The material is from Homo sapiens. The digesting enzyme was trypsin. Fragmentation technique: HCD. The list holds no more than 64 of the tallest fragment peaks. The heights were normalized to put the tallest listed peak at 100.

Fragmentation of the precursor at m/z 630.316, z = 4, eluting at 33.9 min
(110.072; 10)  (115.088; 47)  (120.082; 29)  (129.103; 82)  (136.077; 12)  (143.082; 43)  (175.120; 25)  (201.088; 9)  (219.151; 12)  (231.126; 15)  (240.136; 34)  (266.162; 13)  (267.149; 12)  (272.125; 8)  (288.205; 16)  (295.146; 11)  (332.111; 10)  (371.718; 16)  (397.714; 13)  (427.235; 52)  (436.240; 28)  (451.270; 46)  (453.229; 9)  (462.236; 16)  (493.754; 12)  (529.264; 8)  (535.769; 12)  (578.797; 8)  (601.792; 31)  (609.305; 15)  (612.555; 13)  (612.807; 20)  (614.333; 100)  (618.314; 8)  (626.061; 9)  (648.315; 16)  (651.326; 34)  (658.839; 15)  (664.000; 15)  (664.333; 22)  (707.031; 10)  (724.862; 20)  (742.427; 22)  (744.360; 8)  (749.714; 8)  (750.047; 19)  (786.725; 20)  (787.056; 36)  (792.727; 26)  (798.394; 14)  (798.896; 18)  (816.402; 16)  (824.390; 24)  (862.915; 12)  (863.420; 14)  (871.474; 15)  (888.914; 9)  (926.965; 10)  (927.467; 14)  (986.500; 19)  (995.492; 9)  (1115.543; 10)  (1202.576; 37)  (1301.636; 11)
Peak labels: 175.12 is y1 +R, 288.21 is y2 +L, 451.27 is y3 +Y, 614.33 is y4 +Y, 742.43 is y5 +K, 371.72 is y5++, 871.47 is y6 +E, 436.24 is y6++, 986.50 is y7 +D, 493.75 is y7++, 1115.54 is y8 +E, 1202.58 is y9 +S, 601.79 is y9++, 1301.64 is y10 +V, 651.33 is y10++, 724.86 is y11++ +F, 798.39 is y12++ +F, 862.92 is y13++ +E, 926.97 is y14++ +K, 618.31 is y14+++, 995.49 is y15++ +H, 664.00 is y15+++, 749.71 is y17+++ +EK, 792.73 is y18+++ +E, 816.40 is y19+++ +A, 612.56 is y19++++, 143.08 is b2 +AA, 272.13 is b3 +E, 529.26 is b5 +EK, 397.71 is b7++ +HK, 462.24 is b8++ +E, 535.77 is b9++ +F, 609.31 is b10++ +F, 658.84 is b11++ +V, 824.39 is b14++ +SED, 888.91 is b15++ +E, 427.24 is y6-H2O++, 648.32 is b6-H2O, 453.23 is b8-H2O++, 115.09 is a2, 626.06 is parent-NH3++++, 201.09 is internal AE, 266.16 is internal KH, 267.15 is internal FF-CO, 295.15 is internal FF, 332.11 is internal SED, 110.07 is Imm-H, 120.08 is Imm-F, 136.08 is Imm-Y, 612.81 is y19++++ M+1, 664.33 is y15+++ M+1, 750.05 is y17+++ M+1, 798.90 is y12++ M+1, 863.42 is y13++ M+1, 927.47 is y14++ M+1
Assignment: AAEEKHKEFFVSEDEKYYLR
Match probability: 99%
Chemical formula: C115H168N28O36
Calculated monoisotopic mass: 2517.2176 Da
Matched intensity: 83%
Protein: tRNA wybutosine-synthesizing protein 5 (TYW5, A2RUC4)
Location: 89-108
Taxon: Homo sapiens
Neutral mass: 2517.235 Da
Residues whose order the peaks leave open: E4-K5